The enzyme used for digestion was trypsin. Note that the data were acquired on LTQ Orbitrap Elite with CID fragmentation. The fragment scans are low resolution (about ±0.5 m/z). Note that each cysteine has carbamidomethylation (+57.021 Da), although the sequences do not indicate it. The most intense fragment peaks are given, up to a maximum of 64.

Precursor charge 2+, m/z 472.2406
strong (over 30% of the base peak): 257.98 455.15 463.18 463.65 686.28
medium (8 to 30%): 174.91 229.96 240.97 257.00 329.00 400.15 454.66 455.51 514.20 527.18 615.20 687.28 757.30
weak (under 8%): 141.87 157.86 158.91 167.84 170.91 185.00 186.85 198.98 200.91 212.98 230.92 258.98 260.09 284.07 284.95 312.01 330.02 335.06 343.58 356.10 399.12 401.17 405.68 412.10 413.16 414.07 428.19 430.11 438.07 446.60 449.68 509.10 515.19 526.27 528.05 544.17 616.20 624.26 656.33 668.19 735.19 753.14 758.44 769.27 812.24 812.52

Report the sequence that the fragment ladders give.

A neutral mass of 942.467 Da follows from the precursor at m/z 472.2406 with charge 2+.

y series | from C-terminus | start H2O + H+ (19.018):
y1 174.91: +155.89 = R
y3 400.15: +225.24 = a gap consistent with K/Q + P
y4 514.20: +114.05 = N
y5 615.20: +101.00 = T
y6 686.28: +71.08 = A
y7 757.30: +71.02 = A
Difference between MH+ and the last y ion: 186.17 = W

b ladder from the N-terminus, baseline proton = 1.007:
b2 257.98: +256.97 = a gap consistent with A + W, or C(+57.02) + P, or E + K/Q, or R + T
b3 329.00: +71.02 = A
b4 430.11: +101.11 = T
b5 544.17: +114.06 = N
b7 769.27: +225.10 = a gap consistent with K/Q + P
Last b -> MH+ - H2O (whole peptide): 156.19 = R

Result: WAATN[gap 225.10]R, incomplete where a mass is shown.

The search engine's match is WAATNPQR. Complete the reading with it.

Gap 225.10 -> PQ (225.111)
The whole peptide comes to 942.467 Da, against 942.467 measured.

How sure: 0.99
What each peak is:
686.28 y6
463.18 prec-H2O²⁺
257.98 b2
615.20 y5
400.15 y3
687.28 y6 iso1
329.00 b3
229.96 a2
514.20 y4
174.91 y1
757.30 y7
527.18 b5-NH3
240.97 b2-NH3
616.20 y5 iso1
544.17 b5
430.11 b4
412.10 b4-H2O
401.17 y3 iso1
758.44 y7 iso1
515.19 y4 iso1
343.58 y6²⁺
528.05 b5-NH3 iso1
769.27 b7